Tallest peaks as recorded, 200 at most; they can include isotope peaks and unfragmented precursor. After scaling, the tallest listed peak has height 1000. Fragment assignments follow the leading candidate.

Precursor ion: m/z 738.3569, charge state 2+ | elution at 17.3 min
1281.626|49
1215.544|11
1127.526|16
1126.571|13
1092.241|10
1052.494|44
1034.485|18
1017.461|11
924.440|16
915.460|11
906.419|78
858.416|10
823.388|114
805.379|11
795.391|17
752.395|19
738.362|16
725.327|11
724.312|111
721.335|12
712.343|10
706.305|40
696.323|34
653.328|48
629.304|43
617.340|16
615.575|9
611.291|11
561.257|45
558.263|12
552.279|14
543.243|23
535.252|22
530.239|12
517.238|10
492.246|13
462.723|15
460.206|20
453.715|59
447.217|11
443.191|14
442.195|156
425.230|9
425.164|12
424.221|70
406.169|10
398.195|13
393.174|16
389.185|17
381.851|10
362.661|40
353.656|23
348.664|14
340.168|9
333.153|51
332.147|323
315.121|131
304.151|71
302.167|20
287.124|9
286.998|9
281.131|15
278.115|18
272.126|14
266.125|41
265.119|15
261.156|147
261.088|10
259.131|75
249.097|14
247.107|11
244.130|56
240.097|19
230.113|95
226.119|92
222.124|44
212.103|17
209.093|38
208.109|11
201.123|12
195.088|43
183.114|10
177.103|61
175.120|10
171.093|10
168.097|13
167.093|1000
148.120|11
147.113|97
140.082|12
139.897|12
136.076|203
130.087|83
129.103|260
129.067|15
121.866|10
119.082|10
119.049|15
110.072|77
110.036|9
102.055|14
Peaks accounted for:
147.11: y1 +K
261.16: y2 +N
424.22: y3 +Y
552.28: y4 +Q
653.33: y5 +T
752.40: y6 +V
915.46: y7 +Y
1281.63: y10 +HQT
332.15: b2 +H(cam)H
460.21: b3 +Q
561.26: b4 +T
724.31: b5 +Y
362.66: b5^2+
823.39: b6 +V
924.44: b7 +T
462.72: b7^2+
1052.49: b8 +Q
1215.54: b9 +Y
129.10: y1-H2O
130.09: y1-NH3
244.13: y2-NH3
535.25: y4-NH3
442.20: b3-H2O
543.24: b4-H2O
706.31: b5-H2O
353.66: b5-H2O^2+
805.38: b6-H2O
906.42: b7-H2O
453.72: b7-H2O^2+
1034.49: b8-H2O
167.09: a1
304.15: a2
696.32: a5
795.39: a6
738.36: prec^2+
183.11: internal VT-H2O
201.12: internal VT
212.10: internal QT-H2O
230.11: internal QT
247.11: internal TY-H2O
265.12: internal TY
266.13: internal HQ
278.12: internal YN
492.25: internal QTYV
530.24: internal HQTY
110.07: immonium H
136.08: immonium Y
168.10: a1 13C
333.15: b2 13C
Putative IDs:
#1 H(cam)HQTYVTQYNK | 75%
#2 (cam)-HHQTYVTQYNK | 15%
These differ only in where the modification sits.

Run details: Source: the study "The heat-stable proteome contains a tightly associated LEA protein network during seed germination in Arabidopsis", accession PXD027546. Sample origin: Arabidopsis thaliana. The sample: strain: Col-0; genotype: wild type; extract: heat-stable protein fraction. Protein cleavage by trypsin. For these measurements the instrument was Q Exactive HF and fragmentation was done by HCD.